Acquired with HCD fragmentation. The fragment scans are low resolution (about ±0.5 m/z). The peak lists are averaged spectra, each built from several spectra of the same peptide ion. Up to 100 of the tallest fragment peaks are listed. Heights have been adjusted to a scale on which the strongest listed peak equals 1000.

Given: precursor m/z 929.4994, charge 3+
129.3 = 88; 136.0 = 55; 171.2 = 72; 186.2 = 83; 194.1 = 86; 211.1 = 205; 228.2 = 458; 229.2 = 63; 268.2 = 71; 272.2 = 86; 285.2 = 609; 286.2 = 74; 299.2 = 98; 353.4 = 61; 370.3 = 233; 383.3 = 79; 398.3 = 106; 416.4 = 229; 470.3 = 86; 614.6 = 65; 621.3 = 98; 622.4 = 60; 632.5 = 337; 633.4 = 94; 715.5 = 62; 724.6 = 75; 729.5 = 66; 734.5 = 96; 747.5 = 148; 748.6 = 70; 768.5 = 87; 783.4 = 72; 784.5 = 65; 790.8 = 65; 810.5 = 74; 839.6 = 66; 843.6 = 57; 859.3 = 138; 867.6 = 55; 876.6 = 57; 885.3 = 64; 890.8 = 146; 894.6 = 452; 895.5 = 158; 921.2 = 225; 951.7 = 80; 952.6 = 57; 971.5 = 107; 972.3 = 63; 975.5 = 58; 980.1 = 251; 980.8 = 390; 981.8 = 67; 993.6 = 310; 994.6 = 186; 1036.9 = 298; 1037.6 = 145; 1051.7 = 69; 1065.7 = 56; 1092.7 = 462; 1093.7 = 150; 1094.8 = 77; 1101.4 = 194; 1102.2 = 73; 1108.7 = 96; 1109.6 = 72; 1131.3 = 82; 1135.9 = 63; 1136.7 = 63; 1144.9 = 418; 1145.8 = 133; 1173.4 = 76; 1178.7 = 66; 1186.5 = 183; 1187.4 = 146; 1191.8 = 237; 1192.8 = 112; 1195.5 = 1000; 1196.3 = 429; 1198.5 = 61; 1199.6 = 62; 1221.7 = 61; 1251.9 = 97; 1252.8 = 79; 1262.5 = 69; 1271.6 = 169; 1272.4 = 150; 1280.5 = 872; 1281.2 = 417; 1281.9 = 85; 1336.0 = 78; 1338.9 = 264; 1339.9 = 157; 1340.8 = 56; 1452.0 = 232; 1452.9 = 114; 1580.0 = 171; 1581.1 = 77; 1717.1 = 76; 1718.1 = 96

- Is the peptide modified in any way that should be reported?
  No, there is none to report.

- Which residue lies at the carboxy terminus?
  K (lysine).

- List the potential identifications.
  VQGITSEIGNAHQLFVVVFDTDRLK (prob. 99%)

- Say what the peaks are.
  416.4: y3 | 632.5: y5 | 747.5: y6 | 993.6: y8 | 1092.7: y9 | 1191.8: y10 | 1338.9: y11 | 1452.0: y12 | 1580.0: y13 | 790.8: y13(2+) | 1717.1: y14 | 859.3: y14(2+) | 951.7: y16(2+) | 980.1: y17(2+) | 1036.9: y18(2+) | 1101.4: y19(2+) | 734.5: y19(3+) | 1144.9: y20(2+) | 1195.5: y21(2+) | 1251.9: y22(2+) | 1280.5: y23(2+) | 228.2: b2 | 285.2: b3 | 398.3: b4 | 715.5: b7 | 729.5: y6-H2O | 876.6: y7-H2O | 975.5: y8-H2O | 1135.9: y20-H2O(2+) | 211.1: b2-NH3 | 268.2: b3-NH3 | 810.5: b8-H2O | 867.6: b9-H2O | 370.3: a4 | 894.6: y7 or y15(2+) | 1186.5: b22(2+) or y21-H2O(2+) | 633.4: y5 isotope | 748.6: y6 isotope | 994.6: y8 isotope | 1093.7: y9 isotope | 1192.8: y10 isotope | 1339.9: y11 isotope | 1452.9: y12 isotope | 1581.1: y13 isotope | 1718.1: y14 isotope